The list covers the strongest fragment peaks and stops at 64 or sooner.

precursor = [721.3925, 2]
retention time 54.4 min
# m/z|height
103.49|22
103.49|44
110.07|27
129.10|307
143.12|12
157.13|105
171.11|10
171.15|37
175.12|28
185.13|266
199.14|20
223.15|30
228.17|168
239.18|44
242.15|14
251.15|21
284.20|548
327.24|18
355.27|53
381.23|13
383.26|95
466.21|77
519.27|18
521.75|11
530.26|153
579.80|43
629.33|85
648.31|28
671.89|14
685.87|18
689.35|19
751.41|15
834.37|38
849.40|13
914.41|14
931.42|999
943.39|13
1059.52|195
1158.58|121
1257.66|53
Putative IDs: {"AIVVKPGEEWTGR": 0.99}
Theoretical neutral mass: 1440.7725 Da
Precursor error: -1.4 ppm
Matched intensity: 83%
Precursor neutral mass: 1440.770 Da
Fragment annotation: y1 175.12; y4 519.27; y5 648.31; y7 834.37; y8 931.42; y8++ 466.21; y9 1059.52; y9++ 530.26; y10 1158.58; y10++ 579.80; y11 1257.66; y11++ 629.33; y12++ 685.87; b2 185.13; b3 284.20; b4 383.26; y9-NH3++ 521.75; a2 157.13; a4 355.27; internal VV-CO 171.15; internal VV 199.14; internal VK 228.17; internal VVK 327.24

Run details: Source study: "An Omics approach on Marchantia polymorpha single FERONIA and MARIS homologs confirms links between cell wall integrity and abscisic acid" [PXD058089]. In terms of species, the sample is from Marchantia polymorpha. The protease used was trypsin. The instrument was Q Exactive Plus, and the fragmentation method was HCD.